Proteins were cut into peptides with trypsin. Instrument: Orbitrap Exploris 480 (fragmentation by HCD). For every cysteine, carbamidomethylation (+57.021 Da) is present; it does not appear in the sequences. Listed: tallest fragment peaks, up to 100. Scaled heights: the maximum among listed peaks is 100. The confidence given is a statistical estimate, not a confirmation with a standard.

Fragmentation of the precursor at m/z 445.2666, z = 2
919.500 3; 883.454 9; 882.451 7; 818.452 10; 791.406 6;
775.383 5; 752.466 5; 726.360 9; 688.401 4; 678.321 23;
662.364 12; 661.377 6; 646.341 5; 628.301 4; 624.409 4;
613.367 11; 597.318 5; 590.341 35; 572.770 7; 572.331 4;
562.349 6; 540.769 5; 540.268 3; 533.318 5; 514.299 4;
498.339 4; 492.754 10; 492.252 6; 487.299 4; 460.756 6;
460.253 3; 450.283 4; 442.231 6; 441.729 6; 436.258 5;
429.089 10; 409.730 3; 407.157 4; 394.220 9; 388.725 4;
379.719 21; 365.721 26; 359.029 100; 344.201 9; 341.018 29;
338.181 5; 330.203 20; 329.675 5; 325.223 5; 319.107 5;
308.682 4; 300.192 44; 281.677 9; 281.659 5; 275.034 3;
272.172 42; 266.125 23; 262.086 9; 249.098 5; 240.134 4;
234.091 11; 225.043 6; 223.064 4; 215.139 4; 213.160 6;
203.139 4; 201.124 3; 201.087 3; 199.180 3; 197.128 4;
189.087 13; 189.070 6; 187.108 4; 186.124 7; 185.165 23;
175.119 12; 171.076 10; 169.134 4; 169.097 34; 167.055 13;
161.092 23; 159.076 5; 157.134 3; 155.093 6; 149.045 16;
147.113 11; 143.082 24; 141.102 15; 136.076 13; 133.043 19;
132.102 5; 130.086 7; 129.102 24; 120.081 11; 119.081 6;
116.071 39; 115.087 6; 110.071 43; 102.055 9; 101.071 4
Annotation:
imm Q	101.071
imm H	110.071
y1	132.102
y2	203.139
b2-NH3	249.098
b2	266.125
y3	300.192
b6^2	344.201
b7^2	379.719
b3	394.220
precursor-H2O^2	436.258
a5	562.349
b5-H2O	572.331
b5	590.341
y6	624.409
y7	752.466
Candidate: HQKPVPAL
Assignment confidence: 98%
Modified residues: none | Molecular formula: C41H68N12O10 | Monoisotopic mass: 888.5181 Da | Backbone bonds with an ion: 6 of 7 | Termini: one end was not made by the enzyme